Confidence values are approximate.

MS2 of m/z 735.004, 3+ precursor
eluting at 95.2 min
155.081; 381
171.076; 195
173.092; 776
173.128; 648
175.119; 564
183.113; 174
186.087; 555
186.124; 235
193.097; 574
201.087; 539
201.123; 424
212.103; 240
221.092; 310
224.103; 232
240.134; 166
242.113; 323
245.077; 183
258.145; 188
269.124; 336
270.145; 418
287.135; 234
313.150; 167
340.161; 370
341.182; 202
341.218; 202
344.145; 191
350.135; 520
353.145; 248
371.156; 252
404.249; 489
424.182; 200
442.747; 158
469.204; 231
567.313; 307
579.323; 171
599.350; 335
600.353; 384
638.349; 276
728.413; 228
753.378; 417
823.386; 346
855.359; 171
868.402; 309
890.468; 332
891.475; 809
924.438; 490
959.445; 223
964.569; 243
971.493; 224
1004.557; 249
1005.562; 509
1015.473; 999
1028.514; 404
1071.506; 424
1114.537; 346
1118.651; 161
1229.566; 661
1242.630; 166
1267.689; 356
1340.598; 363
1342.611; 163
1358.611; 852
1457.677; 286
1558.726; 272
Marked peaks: y_3 (404.249), y_4 (567.313), y_5 (638.349), y_6 (753.378), y_7 (868.402), y_8 (1015.473), y_9 (1114.537), y_10 (1229.566), y_11 (1358.611), y_12 (1457.677), y_13 (1558.726), y_14^2 (823.386), b_3 (186.087), b_4 (287.135), y_2-18 (258.145), y_11-18 (1340.598), b_4-18 (269.124), b_5-18 (340.161), b_6-18 (469.204), int(VED) (344.145), int(DAY) (350.135)
Proposed peptide: GGATAEASTVEDVFDDAYKEK (99%)
Elemental formula: C94H143N23O38
Calculated monoisotopic mass: 2201.9964 Da
Explained intensity: 38%
Bond coverage: 14 of 20
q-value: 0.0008
Source protein: stearoyl-CoA 9-desaturase (scd, E6ZCD1)
Location: 17-37
Organism: Dicentrarchus labrax
Precursor neutral mass: 2201.990 Da
Order not fixed by the main ion series: G1-A3, A5-A7, K19-K21

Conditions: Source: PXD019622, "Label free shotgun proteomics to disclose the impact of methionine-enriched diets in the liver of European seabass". Organism(s): Dicentrarchus labrax. Conditions of this sample: material: liver; time: 85 days of feeding. Enzymatic digestion was performed using trypsin. For these measurements the instrument was Q Exactive.